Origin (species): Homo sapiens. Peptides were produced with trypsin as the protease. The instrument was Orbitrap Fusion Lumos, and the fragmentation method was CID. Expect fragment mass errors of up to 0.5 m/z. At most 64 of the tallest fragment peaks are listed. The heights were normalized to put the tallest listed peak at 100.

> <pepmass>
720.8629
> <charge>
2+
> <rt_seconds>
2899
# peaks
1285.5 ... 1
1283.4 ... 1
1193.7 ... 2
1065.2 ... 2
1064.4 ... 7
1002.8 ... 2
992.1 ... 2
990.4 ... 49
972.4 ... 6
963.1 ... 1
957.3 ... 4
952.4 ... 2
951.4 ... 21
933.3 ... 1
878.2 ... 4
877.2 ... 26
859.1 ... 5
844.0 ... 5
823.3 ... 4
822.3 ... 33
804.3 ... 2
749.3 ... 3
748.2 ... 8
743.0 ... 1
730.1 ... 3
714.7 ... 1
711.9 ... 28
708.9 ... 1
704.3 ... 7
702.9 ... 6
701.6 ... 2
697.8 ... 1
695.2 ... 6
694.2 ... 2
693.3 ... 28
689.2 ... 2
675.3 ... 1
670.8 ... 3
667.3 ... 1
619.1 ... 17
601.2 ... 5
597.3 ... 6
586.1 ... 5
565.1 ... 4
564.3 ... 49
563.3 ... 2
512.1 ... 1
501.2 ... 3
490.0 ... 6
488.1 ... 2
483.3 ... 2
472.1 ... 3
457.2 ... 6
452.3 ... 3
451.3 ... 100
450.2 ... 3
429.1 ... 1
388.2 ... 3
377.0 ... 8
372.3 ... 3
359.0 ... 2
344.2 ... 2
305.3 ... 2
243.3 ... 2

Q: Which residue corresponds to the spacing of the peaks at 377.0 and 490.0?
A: Peak-to-peak difference 113.0; matches leucine or isoleucine (L/I), residue mass 113.1.

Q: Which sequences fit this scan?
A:
1) C[Carbamidomethyl]SELEEELK[TMTpro]	0.99

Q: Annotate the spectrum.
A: b3 at 377.0, y1 at 451.3, y1 isotope at 452.3, b4-H2O at 472.1, b4 at 490.0, y2 at 564.3, y2 isotope at 565.1, y7^2+ at 597.3, b5-H2O at 601.2, b5 at 619.1, y3 at 693.3, y3 isotope at 694.2, p-H2O^2+ at 711.9, b6-H2O at 730.1, b6 at 748.2, b6 isotope at 749.3, y4 at 822.3, y4 isotope at 823.3, b7-H2O at 859.1, b7 at 877.2, b7 isotope at 878.2, y5 at 951.4, y5 isotope at 952.4, b8-H2O at 972.4, b8 at 990.4, y6 at 1064.4, y6 isotope at 1065.2

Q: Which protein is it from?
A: Tropomyosin alpha-3 chain (TPM3, P06753), residues 191 to 199.

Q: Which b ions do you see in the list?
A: b3, b4, b5, b6, b7 and b8.